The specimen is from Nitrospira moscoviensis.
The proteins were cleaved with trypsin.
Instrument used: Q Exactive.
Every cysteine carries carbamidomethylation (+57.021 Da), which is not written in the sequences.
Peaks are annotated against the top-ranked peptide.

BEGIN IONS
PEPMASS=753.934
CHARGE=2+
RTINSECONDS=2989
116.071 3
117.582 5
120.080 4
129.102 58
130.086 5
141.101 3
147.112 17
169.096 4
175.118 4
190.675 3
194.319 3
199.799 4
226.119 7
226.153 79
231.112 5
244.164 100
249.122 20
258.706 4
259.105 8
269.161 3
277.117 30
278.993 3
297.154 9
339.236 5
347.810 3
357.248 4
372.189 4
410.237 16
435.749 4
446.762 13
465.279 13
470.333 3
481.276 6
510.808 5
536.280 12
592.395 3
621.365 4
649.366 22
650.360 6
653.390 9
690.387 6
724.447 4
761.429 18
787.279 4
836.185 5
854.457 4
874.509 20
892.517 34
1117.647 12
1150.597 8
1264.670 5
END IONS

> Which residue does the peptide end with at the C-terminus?
The residue is lysine (K).

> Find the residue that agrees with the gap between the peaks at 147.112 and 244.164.
With a residue mass of 97.053, proline (P) matches the gap of 97.052.

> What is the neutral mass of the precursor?
1505.853 Da. Working: subtract the proton mass 1.00728 from the m/z, then multiply by 2.

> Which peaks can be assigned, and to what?
147.112 [y1 +K], 244.164 [y2 +P], 357.248 [y3 +I], 653.390 [y7], 892.517 [y10 +PAA], 446.762 [y10^2], 510.808 [y11^2 +K], 277.117 [b2 +EF], 129.102 [y1-H2O], 130.086 [y1-NH3], 226.153 [y2-H2O], 339.236 [y3-H2O], 259.105 [b2-H2O], 372.189 [b3-H2O], 249.122 [a2], 141.101 [PA-CO internal], 169.096 [PA internal], 226.119 [PAG internal], 297.154 [APAG internal], 410.237 [PAGAI internal], 465.279 [PKPAA internal], 120.080 [imm(F)]

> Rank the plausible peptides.
EFLPKPAAPAGAIPK, 0.99

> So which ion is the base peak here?
The peak at m/z 244.164 comes from y2, that is, the last 2 residues (PK), charge 1+.

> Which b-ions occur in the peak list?
b2.